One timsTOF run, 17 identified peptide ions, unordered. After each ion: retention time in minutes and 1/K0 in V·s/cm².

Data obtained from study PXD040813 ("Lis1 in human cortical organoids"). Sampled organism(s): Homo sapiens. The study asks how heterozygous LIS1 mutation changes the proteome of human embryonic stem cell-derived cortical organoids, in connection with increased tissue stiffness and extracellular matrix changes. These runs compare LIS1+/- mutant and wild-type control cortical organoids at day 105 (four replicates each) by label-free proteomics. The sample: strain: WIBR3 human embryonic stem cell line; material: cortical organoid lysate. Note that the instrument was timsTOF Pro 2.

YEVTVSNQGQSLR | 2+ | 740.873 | 29.4 min | 0.962
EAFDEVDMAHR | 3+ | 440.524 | 29.6 min | 0.709
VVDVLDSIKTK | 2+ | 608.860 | 41.8 min | 0.929
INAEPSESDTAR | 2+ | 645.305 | 12.1 min | 0.907
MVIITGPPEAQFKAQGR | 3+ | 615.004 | 47.4 min | 0.864
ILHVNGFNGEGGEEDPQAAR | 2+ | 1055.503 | 35.5 min | 1.126
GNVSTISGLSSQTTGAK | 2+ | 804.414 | 30.2 min | 1.056
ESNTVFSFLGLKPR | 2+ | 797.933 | 65.5 min | 1.092
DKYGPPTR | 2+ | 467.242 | 7.7 min | 0.767
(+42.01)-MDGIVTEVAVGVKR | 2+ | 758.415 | 65.7 min | 1.014
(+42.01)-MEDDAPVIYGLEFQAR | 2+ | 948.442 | 84.8 min | 1.187
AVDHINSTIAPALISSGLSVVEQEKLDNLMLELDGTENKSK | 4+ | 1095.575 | 97.7 min | 1.219
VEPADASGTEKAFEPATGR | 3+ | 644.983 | 31.4 min | 0.857
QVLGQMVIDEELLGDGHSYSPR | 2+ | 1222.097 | 66.1 min | 1.313
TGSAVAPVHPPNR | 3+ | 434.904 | 14.2 min | 0.766
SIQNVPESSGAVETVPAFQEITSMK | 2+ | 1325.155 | 69.2 min | 1.274
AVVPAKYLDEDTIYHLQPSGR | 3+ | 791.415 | 54.2 min | 0.982